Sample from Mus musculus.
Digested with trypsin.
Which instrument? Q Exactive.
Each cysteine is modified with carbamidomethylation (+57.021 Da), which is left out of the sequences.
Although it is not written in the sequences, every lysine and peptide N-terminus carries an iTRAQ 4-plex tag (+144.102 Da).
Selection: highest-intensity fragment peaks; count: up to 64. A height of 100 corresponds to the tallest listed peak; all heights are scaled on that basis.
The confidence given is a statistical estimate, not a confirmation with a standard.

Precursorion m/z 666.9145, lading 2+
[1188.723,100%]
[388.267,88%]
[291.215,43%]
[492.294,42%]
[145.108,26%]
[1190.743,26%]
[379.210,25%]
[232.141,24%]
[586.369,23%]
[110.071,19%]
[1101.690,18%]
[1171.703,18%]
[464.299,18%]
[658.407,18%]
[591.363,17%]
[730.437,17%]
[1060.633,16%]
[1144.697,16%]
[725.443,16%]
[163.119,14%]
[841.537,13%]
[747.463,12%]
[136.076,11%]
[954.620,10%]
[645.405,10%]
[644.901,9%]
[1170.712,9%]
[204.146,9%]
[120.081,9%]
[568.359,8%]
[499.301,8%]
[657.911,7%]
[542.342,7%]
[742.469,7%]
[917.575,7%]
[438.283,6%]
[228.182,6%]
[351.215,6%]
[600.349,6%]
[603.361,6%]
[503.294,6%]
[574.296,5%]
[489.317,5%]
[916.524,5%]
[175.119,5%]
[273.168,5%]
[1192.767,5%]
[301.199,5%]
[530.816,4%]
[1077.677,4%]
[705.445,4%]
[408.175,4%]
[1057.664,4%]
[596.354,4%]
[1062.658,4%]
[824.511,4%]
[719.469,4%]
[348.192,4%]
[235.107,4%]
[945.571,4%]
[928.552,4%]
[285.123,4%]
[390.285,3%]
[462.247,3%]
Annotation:
ion	m/z
y(1)	291.22
y(2)	388.27
y(3)	489.32
y(4)	586.37
y(5)	742.47
y(6)	841.54
y(7)	954.62
y(8)	1101.69
b(1)	232.14
b(2)	379.21
b(3)	492.29
b(4)	591.36
b(5)	747.46
b(7)	945.57
y(4)-18	568.36
y(5)-17	725.44
y(6)-17	824.51
y(8)-18^2	542.34
b(5)-17	730.44
a(1)	204.15
a(2)	351.22
a(3)	464.30
a(5)	719.47
a(7)	917.58
precursor-18^2	657.91
precursor-17^2	658.41
imm. F	120.08
tag ion	145.11
Best candidate: SFLVRPTPK
Probability: 0.99
Next best: -
Chemical formula: C57[13C]6H105N15[15N]2O14 | Mass error: -1.8 ppm | Explained intensity: 57% | Cleavages seen: 8 of 8 | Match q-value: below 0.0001 | From protein: Golgi-associated RAB2B interactor protein 3 (Garin3, Q5STT6) | Order not shown by the fragments: none